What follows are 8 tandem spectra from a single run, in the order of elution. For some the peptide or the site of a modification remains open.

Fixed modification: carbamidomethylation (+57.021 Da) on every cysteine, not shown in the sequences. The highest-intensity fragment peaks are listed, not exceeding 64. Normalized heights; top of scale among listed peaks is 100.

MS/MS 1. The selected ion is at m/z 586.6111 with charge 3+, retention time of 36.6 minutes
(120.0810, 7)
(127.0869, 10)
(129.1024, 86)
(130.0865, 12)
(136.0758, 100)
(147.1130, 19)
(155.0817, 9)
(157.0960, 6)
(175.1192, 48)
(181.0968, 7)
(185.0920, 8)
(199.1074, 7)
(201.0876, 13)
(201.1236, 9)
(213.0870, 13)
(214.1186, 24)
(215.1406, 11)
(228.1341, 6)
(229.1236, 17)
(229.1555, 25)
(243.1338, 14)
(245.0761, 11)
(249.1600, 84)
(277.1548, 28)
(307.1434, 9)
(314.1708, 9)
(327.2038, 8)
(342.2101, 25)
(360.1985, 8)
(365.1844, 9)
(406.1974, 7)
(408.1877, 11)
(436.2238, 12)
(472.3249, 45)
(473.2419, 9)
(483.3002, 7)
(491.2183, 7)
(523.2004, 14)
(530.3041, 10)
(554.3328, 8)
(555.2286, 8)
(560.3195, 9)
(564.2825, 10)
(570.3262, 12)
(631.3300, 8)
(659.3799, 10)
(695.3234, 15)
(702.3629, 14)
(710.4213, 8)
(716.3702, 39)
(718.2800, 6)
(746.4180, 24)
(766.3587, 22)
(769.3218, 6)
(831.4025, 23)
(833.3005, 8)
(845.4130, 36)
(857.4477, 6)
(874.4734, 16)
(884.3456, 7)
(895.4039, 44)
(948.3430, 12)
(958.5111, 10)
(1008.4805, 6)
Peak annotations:
147.1130: y1
307.1434: y2
408.1877: y3
555.2286: y4
718.2800: y5
833.3005: y6
948.3430: y7
523.2004: y8 2+
157.0960: b2
483.3002: b5
327.2038: b7 2+
710.4213: b8
130.0865: y1-NH3
769.3218: y6-CH4SO
884.3456: y7-CH4SO
129.1024: a2
228.1341: int. IGG
136.0758: imm(Y)
First choice: GVKPTIGGPDDYM[Oxidation]TCK picked at isotope +3
Assignment confidence: secure, 99%
Modifications: oxidation on M13

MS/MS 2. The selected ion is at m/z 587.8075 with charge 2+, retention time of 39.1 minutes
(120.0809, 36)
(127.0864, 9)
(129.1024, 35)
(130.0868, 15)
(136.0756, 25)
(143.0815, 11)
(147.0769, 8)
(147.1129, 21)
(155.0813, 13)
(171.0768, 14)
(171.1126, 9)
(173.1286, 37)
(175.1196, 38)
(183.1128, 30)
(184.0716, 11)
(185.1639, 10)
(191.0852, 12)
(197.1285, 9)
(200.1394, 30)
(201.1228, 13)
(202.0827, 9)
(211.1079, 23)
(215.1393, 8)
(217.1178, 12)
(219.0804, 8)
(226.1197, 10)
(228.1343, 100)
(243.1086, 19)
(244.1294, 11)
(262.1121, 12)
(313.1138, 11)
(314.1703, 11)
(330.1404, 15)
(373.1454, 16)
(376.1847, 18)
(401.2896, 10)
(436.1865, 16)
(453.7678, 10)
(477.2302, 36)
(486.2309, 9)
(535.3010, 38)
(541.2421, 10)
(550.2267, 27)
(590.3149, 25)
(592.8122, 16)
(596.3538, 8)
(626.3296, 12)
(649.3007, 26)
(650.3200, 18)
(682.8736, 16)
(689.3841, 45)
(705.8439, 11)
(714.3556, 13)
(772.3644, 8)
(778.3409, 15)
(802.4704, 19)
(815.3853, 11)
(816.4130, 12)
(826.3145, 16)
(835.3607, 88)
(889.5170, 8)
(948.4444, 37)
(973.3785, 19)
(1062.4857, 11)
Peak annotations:
147.1129: y1
376.1847: y3
477.2302: y4
590.3149: y5
689.3841: y6
802.4704: y7
373.1454: b3
486.2309: b4
129.1024: y1-H2O
130.0868: y1-NH3
244.1294: y2-H2O
First choice: [Carbamyl]-SNQIVITNDK
Assignment confidence: uncertain, 45%
Other possibilities: none of these (uncertain, 55%)

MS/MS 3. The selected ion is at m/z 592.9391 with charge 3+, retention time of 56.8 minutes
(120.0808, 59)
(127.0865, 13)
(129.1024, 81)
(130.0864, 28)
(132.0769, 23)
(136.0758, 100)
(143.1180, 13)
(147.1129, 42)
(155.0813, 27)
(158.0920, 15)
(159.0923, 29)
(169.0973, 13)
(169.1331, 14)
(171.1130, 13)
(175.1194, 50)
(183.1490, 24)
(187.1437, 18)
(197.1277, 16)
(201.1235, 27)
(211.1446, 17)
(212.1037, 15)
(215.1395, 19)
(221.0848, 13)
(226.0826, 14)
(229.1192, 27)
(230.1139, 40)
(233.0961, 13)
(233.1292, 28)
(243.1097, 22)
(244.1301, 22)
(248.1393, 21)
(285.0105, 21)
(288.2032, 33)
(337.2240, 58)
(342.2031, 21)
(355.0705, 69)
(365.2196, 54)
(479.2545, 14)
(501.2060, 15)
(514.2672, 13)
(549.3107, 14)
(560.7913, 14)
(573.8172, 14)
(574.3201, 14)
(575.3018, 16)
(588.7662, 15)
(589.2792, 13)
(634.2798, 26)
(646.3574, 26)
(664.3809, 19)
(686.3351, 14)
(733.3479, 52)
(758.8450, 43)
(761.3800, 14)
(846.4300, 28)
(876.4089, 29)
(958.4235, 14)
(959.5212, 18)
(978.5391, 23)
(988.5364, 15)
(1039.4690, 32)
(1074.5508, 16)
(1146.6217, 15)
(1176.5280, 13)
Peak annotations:
175.1194: y1
288.2032: y2
646.3574: y6
761.3800: y7
876.4089: y8
1039.4690: y9
1176.5280: y10
588.7662: y10 2+
758.8450: y13 2+
158.0920: y1-NH3
243.1097: b2-H2O
233.1292: a2
212.1037: int. AGT-H2O
230.1139: int. AGT
136.0758: imm(Y)
159.0923: imm(W)
First choice: YPPGWHYDDAGTEIR
Assignment confidence: secure, 99%
Modifications: none

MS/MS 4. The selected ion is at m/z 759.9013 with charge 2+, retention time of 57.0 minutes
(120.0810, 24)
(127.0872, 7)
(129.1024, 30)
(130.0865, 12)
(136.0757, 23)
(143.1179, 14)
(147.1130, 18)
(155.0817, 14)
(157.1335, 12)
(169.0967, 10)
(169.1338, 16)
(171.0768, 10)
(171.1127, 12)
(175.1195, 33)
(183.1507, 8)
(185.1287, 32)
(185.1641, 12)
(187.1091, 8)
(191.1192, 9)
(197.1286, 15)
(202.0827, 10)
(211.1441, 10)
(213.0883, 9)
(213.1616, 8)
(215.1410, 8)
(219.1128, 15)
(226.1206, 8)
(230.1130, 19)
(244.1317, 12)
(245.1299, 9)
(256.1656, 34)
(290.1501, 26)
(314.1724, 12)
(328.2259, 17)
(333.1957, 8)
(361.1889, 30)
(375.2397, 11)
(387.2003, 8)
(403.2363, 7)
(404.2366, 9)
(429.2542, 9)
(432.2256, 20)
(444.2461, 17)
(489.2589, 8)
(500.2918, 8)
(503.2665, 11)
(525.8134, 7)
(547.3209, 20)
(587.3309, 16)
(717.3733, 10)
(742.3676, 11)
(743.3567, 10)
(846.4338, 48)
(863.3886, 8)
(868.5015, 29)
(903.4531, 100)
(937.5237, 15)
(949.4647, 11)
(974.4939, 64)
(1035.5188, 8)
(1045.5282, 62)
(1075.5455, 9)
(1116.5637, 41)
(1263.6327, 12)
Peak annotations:
175.1195: y1
375.2397: y3
547.3209: y5
846.4338: y8
903.4531: y9
974.4939: y10
1045.5282: y11
1116.5637: y12
1263.6327: y13
185.1287: b2
256.1656: b3
403.2363: b4
157.1335: a2
127.0872: int. GP-CO
155.0817: int. GP
191.1192: int. AF-CO
197.1286: int. TL-H2O
215.1410: int. TL
219.1128: int. AF
226.1206: int. AGP
290.1501: int. AAF
361.1889: int. AAFA
120.0810: imm(F)
First choice: IAAFAAAGPSDATLSR
Assignment confidence: secure, 99%
Modifications: none

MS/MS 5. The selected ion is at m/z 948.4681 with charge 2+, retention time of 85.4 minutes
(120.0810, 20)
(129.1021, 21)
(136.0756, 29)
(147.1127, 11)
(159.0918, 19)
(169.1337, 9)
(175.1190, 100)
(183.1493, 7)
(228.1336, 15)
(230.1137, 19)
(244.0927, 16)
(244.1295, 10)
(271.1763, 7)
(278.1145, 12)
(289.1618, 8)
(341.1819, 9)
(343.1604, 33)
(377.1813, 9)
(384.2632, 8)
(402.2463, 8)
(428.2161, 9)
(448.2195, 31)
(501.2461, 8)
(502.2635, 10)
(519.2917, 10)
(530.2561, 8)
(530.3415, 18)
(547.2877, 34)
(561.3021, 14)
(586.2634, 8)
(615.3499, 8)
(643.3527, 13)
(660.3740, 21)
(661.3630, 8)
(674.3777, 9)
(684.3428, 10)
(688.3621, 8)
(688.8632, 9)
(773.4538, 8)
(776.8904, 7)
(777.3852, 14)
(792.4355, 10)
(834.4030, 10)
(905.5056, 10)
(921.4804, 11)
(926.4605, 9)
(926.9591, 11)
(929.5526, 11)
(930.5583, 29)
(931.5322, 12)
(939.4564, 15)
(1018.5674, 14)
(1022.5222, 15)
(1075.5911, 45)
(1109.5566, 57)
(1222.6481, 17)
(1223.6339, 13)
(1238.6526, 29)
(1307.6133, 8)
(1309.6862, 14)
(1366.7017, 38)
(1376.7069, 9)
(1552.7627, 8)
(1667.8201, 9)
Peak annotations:
175.1190: y1
289.1618: y2
402.2463: y3
530.3415: y4
792.4355: y6
921.4804: y7
1022.5222: y8
1109.5566: y9
1222.6481: y10
1309.6862: y11
1366.7017: y12
1552.7627: y13
776.8904: y13 2+
1667.8201: y14
834.4030: y14 2+
228.1336: b2
343.1604: b3
586.2634: b5
939.4564: parent-NH3 2+
244.1295: int. DK
120.0810: imm(F)
159.0918: imm(W)
777.3852: y13 2+ M+1
First choice: INDWGSISTEFDKLNR picked at isotope +1
Assignment confidence: secure, 99%
Modifications: none

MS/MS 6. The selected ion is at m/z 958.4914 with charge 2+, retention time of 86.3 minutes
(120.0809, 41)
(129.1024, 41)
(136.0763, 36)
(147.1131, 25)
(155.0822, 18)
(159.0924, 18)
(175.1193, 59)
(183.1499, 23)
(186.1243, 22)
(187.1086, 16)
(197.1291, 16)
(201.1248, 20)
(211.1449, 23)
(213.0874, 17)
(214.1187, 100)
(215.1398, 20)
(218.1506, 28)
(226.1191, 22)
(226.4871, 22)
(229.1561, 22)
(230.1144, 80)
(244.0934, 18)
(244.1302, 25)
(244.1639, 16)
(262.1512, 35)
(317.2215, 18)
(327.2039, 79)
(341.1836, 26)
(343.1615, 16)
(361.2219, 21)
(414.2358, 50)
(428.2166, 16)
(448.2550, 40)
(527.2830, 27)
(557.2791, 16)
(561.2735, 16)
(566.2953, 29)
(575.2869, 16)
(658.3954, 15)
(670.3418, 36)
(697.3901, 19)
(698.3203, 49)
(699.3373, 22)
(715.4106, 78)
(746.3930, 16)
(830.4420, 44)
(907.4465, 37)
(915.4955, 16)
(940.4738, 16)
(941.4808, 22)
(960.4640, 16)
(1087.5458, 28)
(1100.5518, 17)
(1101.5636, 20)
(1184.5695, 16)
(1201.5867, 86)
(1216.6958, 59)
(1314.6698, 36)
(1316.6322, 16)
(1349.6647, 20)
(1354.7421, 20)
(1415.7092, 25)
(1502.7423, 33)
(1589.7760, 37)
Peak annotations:
175.1193: y1
262.1512: y2
361.2219: y3
448.2550: y4
658.3954: y6
830.4420: y8
1087.5458: y10
1314.6698: y12
1415.7092: y13
1502.7423: y14
1589.7760: y15
214.1187: b2
327.2039: b3
414.2358: b4
715.4106: b7
1201.5867: b11
941.4808: y9-H2O
1184.5695: y11-NH3
697.3901: b7-H2O
940.4738: b9-NH3
186.1243: a2
155.0822: int. GP
183.1499: int. PL-CO
187.1086: int. SV
197.1291: int. TL-H2O
201.1248: int. LS
211.1449: int. PL
215.1398: int. TL
First choice: [Carbamyl]-AVLSSTLNQEDGPLSVSR
Assignment confidence: probable, 85%
Other possibilities: none of these (outside chance, 15%)
Modifications: carbamylation on the N-terminus

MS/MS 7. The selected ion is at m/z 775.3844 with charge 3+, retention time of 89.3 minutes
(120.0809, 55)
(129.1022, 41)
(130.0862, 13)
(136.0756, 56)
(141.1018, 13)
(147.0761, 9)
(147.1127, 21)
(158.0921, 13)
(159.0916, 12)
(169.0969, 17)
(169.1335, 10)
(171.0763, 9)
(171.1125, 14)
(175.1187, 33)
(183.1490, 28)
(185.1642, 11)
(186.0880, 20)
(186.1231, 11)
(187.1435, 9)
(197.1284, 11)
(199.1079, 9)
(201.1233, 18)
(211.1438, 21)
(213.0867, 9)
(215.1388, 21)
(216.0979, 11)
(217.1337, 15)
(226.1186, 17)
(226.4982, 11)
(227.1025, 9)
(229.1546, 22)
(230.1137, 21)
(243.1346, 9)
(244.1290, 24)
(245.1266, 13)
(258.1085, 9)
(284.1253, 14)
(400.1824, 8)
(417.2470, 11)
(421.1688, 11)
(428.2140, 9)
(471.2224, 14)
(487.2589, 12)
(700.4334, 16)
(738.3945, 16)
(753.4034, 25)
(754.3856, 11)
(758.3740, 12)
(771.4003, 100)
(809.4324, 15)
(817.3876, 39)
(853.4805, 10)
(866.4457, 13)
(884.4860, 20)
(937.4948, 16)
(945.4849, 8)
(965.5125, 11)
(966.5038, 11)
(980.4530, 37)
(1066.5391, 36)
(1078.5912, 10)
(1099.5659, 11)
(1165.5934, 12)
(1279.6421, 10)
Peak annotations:
175.1187: y1
417.2470: y3
771.4003: y7
884.4860: y8
1099.5659: y10
817.3876: b7
980.4530: b8
158.0921: y1-NH3
258.1085: int. AAD
120.0809: imm(F)
136.0756: imm(Y)
First choice: RM[Oxidation]DIGIDYPFSQLPAADIER picked at isotope +1
Assignment confidence: probable, 90%
Modifications: oxidation on M2

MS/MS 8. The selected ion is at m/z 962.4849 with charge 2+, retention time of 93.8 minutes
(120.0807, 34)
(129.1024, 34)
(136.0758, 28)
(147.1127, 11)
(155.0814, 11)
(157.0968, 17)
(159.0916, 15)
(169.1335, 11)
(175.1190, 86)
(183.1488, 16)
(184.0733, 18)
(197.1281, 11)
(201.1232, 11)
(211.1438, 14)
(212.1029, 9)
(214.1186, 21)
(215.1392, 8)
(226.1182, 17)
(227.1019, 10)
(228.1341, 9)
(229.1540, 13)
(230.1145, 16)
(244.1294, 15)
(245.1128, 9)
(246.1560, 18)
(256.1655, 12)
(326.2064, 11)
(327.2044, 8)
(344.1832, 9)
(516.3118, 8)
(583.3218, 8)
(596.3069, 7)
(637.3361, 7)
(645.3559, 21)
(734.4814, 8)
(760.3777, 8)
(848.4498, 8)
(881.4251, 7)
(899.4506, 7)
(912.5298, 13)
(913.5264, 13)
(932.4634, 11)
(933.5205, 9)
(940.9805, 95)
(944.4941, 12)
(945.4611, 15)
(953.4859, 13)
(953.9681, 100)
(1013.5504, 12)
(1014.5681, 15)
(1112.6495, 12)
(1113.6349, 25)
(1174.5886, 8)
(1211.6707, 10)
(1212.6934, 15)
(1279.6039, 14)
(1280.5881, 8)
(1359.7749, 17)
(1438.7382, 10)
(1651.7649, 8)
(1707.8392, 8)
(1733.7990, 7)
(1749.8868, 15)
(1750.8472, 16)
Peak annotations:
175.1190: y1
516.3118: y4
645.3559: y5
760.3777: y6
596.3069: y9 2+
157.0968: b1
256.1655: b2
1279.6039: b10
899.4506: y7-NH3
1174.5886: y9-NH3
1651.7649: y13-NH3
1750.8472: y14-NH3
129.1024: a1
953.4859: parent-H2O 2+
953.9681: parent-NH3 2+
120.0807: imm(F)
First choice: [Carbamyl]-LVSNFEQFRDEIIDR
Assignment confidence: probable, 90%
Modifications: carbamylation on the N-terminus

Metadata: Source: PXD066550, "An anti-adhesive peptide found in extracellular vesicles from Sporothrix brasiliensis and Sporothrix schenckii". Species: Sporothrix sp. Peptides were generated by digestion with trypsin. Mass spectrometer: Orbitrap Exploris 480. Fragmentation method: HCD.